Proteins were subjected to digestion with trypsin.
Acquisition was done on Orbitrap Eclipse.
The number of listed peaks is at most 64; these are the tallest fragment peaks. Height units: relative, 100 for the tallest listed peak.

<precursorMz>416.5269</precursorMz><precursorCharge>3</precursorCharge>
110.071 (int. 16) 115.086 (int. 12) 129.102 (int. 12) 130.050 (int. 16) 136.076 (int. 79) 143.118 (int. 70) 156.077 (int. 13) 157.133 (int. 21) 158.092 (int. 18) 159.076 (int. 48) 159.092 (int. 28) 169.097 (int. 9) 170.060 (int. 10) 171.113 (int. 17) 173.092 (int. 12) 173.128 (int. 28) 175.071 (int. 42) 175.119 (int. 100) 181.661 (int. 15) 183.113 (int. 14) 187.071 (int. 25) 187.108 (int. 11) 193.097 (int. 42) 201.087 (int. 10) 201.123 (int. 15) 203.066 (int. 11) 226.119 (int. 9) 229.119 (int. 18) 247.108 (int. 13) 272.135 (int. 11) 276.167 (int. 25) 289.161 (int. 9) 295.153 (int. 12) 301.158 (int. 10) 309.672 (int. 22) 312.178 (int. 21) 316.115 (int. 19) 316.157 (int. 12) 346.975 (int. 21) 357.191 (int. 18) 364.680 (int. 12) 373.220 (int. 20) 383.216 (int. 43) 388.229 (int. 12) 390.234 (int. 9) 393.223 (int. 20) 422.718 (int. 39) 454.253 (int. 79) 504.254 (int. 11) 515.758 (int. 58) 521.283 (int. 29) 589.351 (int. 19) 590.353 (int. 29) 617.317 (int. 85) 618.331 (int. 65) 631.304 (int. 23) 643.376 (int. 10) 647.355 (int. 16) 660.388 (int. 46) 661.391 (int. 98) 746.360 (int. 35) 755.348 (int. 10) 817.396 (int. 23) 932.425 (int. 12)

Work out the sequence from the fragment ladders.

For the precursor at m/z 416.5269 in charge state 3+, the neutral mass is 1246.559 Da.

y ladder, starting at 19.018 for water plus a proton, read from the C-terminus:
y1 175.119: +156.101 = R
y2 312.178: +137.059 = H
y3 383.216: +71.038 = A
y4 454.253: +71.037 = A
y5 617.317: +163.064 = Y
y6 746.360: +129.043 = E
y7 817.396: +71.036 = A
y8 932.425: +115.029 = D
From the end of the y ladder to the whole peptide (MH+): 315.14 = possibly E + W (order not shown)

The steps fix <gap 315.14>DAEYAAHR, where a mass stands for residues that they leave open.

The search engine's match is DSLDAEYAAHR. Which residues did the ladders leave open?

315.14 = DSL (calculated 315.143)
The peptide's calculated mass is 1246.558 Da.

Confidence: 99%
Fragment annotation:
175.119  y1
312.178  y2
383.216  y3
454.253  y4
617.317  y5
746.360  y6
817.396  y7
932.425  y8
203.066  b2
158.092  y1-NH3
295.153  y2-NH3
364.680  y6-H2O++
175.071  a2
316.115  int. DAE
110.071  immonium H
136.076  immonium Y